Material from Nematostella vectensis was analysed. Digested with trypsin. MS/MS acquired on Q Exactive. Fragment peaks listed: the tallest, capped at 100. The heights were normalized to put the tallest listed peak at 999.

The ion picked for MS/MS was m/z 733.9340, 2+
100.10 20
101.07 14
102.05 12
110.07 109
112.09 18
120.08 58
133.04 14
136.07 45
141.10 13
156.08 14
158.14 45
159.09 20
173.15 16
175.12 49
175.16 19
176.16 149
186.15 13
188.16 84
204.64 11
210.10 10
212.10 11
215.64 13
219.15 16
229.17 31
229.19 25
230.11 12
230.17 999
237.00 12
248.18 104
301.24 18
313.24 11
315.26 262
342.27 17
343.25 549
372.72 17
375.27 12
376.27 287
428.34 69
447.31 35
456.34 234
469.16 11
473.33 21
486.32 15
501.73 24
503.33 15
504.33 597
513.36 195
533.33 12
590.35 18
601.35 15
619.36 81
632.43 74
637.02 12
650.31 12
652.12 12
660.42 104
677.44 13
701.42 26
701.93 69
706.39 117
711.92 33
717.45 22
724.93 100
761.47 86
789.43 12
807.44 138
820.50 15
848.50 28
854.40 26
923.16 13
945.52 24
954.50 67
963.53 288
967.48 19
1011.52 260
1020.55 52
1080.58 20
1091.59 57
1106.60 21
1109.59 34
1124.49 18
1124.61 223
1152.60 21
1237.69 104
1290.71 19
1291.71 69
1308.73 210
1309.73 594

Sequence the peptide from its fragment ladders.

At charge 2+, a precursor m/z of 733.9340 gives a neutral mass of 1465.853 Da.

y series, read from the C-terminus, beginning at water plus a proton (19.018):
y1 376.27: +357.25 = K(+229.16)
y2 447.31: +71.04 = A
y3 504.33: +57.02 = G
y4 619.36: +115.03 = D
y5 706.39: +87.03 = S
y6 807.44: +101.05 = T
y7 954.50: +147.06 = F
y8 1011.52: +57.02 = G
y9 1124.61: +113.09 = L/I
Last y -> MH+ (whole peptide): 342.25 = L/I with the terminal +229.16

From a start of one proton (1.007), the b ions read from the N-terminal end:
b1 343.25: +342.24 = L/I with the terminal +229.16
b2 456.34: +113.09 = L/I
b3 513.36: +57.02 = G
b4 660.42: +147.06 = F
b5 761.47: +101.05 = T
b6 848.50: +87.03 = S
b7 963.53: +115.03 = D
b8 1020.55: +57.02 = G
b9 1091.59: +71.04 = A
Last b ion to MH+ minus water: 357.26 = K(+229.16)

So the match is (+229.16)-LLGFTSDGAK(+229.16), and its mass works out to 1465.855 Da. Telling L from I takes more than these masses.

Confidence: 99%
Annotated peaks:
* 230.17 = whole tag
* 504.33 = y3+
* 343.25 = b1+
* 963.53 = b7+
* 376.27 = y1+
* 315.26 = a1+
* 1011.52 = y8+
* 456.34 = b2+
* 1124.61 = y9+
* 513.36 = b3+
* 807.44 = y6+
* 706.39 = y5+
* 660.42 = b4+
* 724.93 = precursor-H2O++
* 761.47 = b5+
* 619.36 = y4+
* 632.43 = a4+
* 428.34 = a2+
* 954.50 = y7+
* 120.08 = F immonium
* 1091.59 = b9+
* 1020.55 = b8+
* 447.31 = y2+
* 848.50 = b6+
* 945.52 = b7-H2O+
* 1106.60 = y9-H2O+
* 820.50 = a6+
* 486.32 = y3-H2O+
* 601.35 = y4-H2O+
* 789.43 = y6-H2O+